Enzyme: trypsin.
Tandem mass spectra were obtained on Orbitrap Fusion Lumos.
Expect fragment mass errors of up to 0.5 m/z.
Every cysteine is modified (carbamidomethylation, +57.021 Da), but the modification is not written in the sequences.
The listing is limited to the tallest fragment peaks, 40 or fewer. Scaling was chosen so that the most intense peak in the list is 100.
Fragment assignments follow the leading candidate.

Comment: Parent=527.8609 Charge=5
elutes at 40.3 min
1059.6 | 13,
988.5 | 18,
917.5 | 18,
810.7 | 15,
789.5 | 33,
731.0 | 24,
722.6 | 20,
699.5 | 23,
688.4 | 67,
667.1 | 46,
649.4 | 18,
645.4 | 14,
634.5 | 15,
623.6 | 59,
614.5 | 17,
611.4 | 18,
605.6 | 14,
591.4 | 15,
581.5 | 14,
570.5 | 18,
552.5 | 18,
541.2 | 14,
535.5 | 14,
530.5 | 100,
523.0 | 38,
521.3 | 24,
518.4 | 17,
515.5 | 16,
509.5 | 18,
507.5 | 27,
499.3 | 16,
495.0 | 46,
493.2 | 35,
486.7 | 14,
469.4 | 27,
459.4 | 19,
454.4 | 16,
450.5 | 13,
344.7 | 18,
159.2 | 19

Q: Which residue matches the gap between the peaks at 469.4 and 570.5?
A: The interval measures 101.1 and matches threonine (T), residue mass 101.0.

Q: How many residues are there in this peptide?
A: The peptide has 25 residues.

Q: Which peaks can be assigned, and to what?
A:
y4 454.4
y5 591.4
y6 688.4
y6 2+ 344.7
y7 789.5
y8 917.5
y8 2+ 459.4
y9 988.5
y9 2+ 495.0
y10 1059.6
y10 2+ 530.5
y11 2+ 623.6
y12 2+ 667.1
y13 2+ 731.0
y14 3+ 541.2
b5 469.4
b6 570.5
b7 699.5
b6-H2O 552.5
imm(W) 159.2

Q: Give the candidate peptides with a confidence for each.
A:
1. GKIAVTESGATCQSWAAQTPHAHAR: confident